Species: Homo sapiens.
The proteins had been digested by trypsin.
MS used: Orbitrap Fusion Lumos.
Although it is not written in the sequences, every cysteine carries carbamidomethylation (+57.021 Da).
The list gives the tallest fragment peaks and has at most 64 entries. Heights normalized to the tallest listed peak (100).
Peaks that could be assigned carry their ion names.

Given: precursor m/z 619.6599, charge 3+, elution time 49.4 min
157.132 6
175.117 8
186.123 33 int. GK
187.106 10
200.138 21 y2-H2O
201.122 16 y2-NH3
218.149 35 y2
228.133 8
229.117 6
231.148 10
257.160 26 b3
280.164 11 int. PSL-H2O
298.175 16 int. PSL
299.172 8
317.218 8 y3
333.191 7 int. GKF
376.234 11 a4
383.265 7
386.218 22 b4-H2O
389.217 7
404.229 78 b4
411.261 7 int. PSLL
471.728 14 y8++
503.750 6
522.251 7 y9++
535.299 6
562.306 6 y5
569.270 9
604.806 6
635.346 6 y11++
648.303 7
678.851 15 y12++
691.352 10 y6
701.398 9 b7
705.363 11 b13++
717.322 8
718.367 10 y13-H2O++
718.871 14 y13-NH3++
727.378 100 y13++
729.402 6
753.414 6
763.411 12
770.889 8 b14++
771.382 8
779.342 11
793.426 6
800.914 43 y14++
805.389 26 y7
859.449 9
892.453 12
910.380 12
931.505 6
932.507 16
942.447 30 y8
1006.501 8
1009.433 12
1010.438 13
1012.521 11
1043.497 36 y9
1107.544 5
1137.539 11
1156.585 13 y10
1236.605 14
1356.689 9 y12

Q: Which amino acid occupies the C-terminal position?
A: Lysine, written K.

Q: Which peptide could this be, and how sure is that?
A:
1. AGKFPSLLTHNENMVAK - firm

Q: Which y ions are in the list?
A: y2, y3, y5, y6, y7, y8, y9, y10, y11, y12, y13 and y14.

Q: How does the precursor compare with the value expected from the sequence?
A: Theory gives m/z 619.6611; the error is then -1.9 ppm.